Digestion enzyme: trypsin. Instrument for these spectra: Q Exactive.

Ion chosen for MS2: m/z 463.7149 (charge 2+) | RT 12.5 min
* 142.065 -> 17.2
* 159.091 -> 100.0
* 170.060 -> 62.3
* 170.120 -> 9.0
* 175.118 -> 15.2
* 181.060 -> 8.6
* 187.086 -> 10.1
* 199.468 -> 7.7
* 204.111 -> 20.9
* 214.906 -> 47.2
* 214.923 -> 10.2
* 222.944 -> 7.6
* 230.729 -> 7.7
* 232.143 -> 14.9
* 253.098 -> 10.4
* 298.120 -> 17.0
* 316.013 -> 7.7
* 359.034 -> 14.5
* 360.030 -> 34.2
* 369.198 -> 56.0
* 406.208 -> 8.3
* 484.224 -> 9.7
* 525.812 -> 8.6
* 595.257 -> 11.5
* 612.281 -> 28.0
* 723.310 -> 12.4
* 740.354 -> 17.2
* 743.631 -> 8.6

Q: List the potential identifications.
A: WQQDHGR
Confidence: 0.99

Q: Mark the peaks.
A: 159.09 (imm W), 175.12 (y1), 232.14 (y2), 298.12 (b2-NH3), 369.20 (y3), 484.22 (y4), 595.26 (y5-NH3), 612.28 (y5), 723.31 (y6-NH3)

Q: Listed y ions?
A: y1, y2, y3, y4 and y5.

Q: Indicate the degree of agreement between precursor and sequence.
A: theoretical_mz=463.7150; error=-0.2 ppm.